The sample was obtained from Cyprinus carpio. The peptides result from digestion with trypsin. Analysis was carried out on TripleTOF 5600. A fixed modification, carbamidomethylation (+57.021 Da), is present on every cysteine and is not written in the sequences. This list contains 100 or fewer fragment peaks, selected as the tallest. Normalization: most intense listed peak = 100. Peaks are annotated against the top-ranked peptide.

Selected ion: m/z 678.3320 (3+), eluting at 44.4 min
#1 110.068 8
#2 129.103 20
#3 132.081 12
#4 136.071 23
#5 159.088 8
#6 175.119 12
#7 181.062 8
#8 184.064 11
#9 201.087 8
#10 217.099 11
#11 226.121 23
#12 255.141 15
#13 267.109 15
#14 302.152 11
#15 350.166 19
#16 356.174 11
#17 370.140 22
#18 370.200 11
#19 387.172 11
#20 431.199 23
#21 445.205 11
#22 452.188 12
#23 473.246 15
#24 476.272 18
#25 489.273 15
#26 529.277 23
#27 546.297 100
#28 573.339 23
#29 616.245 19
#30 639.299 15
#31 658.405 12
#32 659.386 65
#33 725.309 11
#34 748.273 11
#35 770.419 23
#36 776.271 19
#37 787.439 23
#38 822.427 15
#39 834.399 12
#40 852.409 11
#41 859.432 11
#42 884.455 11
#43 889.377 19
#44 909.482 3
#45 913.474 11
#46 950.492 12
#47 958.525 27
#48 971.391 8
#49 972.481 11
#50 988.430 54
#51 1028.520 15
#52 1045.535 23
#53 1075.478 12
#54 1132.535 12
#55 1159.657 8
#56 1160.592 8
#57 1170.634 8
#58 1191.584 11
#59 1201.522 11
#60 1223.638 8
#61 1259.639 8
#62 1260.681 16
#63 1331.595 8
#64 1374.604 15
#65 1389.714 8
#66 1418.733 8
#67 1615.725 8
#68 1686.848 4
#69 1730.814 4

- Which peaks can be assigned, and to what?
  175.119	y1 +R
489.273	y4 +NTV
546.297	y5 +G
659.386	y6 +L
787.439	y7 +Q
958.525	y9 +GN
1045.535	y10 +S
616.245	b4
776.271	b5 +C
889.377	b6 +L
988.430	b7 +V
1075.478	b8 +S
1374.604	b11 +GNQ
529.277	y5-NH3
770.419	y7-NH3
884.455	y8-NH3
1028.520	y10-NH3
267.109	int(EH)

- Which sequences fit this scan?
  - YWEHCLVSGNQLGNTVR - 90%

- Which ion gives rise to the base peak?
  The annotation at m/z 546.297 is y5, which stands for the last 5 residues (GNTVR), charge 1+.

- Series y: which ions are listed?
  y1, y4, y5, y6, y7, y9 and y10.

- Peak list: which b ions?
  b4, b5, b6, b7, b8 and b11.

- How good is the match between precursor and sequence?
  The computed m/z is 678.3268; the error is therefore +7.7 ppm.